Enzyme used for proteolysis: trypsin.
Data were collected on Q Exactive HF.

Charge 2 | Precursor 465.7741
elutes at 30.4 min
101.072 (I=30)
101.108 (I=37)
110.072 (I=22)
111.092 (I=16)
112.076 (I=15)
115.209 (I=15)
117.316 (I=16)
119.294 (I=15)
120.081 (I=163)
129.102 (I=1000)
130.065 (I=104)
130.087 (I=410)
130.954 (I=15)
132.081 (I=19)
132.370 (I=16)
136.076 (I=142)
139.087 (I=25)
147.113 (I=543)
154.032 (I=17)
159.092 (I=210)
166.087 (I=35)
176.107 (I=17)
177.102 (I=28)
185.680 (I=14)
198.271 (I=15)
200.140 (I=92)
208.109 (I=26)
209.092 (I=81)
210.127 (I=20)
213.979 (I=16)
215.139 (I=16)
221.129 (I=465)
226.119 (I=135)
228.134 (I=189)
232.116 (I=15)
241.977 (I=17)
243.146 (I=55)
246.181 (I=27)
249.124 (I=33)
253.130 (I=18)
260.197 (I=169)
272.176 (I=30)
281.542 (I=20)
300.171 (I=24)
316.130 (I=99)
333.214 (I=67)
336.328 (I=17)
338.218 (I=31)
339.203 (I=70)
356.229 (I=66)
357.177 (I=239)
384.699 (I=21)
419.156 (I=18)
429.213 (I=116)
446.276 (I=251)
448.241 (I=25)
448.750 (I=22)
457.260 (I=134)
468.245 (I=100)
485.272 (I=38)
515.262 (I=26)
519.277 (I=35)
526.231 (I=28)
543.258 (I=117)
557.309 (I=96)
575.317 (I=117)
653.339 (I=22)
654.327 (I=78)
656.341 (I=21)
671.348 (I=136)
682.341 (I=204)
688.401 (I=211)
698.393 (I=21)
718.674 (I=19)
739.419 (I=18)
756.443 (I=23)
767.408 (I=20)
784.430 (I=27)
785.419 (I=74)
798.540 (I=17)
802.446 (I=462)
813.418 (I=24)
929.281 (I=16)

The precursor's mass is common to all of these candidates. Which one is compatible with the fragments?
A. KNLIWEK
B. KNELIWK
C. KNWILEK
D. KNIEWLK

Best fit: D

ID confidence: 0.99
Ions assigned:
a1: 101.108
y1-H2O: 129.102
y1-NH3: 130.087
y1: 147.113
imm(W): 159.092
int. NI-CO: 200.140
b2-NH3: 226.119
int. NI: 228.134
b2: 243.146
y2: 260.197
int. WL-CO: 272.176
int. WL: 300.171
int. EW: 316.130
b3-H2O: 338.218
b3-NH3: 339.203
b3: 356.229
int. NIE: 357.177
int. IEW: 429.213
y3: 446.276
precursor-NH3++: 457.260
b4-NH3: 468.245
b4: 485.272
int. NIEW: 543.258
y4-H2O: 557.309
y4: 575.317
b5-H2O: 653.339
b5-NH3: 654.327
b5: 671.348
y5: 688.401
a6: 756.443
b6-NH3: 767.408
b6: 784.430
y6-NH3: 785.419
y6: 802.446